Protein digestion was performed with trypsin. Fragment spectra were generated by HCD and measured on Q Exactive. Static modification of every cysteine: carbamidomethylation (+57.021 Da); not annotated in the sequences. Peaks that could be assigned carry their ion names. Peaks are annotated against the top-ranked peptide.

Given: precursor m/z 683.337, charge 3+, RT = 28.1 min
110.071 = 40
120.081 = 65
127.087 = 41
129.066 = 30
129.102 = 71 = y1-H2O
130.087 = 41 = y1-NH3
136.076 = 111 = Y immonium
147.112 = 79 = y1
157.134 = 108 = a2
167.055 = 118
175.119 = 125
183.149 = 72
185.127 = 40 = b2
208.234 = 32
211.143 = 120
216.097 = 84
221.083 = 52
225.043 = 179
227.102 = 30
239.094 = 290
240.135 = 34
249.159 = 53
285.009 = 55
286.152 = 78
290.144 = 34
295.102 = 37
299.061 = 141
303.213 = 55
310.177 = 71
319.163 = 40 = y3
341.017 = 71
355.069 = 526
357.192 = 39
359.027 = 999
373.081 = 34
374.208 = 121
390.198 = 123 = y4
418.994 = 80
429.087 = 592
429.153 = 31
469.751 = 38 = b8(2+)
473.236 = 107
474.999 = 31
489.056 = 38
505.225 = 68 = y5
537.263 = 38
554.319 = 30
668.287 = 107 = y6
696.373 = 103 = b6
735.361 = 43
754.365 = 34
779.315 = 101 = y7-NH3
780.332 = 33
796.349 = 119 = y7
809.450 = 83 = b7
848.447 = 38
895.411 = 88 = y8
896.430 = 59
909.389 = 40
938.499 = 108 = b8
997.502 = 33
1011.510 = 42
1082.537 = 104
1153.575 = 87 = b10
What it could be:
1) AIERPEIESQVQYDAGDK - almost certain, 99%
Elemental formula: C87H138N24O33; Calculated mass: 2046.9858 Da; Share of listed intensity explained: 23%; Cleavages seen: 11 of 17; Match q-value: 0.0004; Termini: one end was not made by the enzyme; Residues the ladder does not order: A1-I2, E3-E6, S9-Q10, G16-D17